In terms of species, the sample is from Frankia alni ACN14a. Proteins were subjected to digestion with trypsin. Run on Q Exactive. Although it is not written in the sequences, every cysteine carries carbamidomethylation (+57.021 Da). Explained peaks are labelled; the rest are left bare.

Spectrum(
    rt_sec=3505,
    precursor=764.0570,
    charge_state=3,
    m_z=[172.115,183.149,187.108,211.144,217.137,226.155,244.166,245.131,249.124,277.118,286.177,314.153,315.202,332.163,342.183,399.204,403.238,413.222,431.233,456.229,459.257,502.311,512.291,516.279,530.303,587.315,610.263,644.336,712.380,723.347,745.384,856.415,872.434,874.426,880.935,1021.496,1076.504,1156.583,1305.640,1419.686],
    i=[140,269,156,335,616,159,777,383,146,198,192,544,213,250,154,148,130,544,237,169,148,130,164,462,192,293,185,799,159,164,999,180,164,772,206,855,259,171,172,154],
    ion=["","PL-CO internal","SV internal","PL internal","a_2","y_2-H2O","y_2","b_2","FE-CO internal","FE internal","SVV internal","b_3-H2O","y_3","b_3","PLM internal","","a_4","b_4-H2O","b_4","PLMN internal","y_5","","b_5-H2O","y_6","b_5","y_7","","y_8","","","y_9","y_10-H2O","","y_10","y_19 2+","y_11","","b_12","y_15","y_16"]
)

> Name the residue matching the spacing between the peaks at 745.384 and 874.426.
The peaks are 129.042 apart, matching glutamate (E) with residue mass 129.043.

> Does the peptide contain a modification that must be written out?
No modifications to list.

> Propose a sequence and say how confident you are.
MLSVVPLMNGGGLFETGAGGSAPK (secure)

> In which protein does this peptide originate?
Isocitrate dehydrogenase [NADP] (icd, Q0RKL6), residues 563 to 586.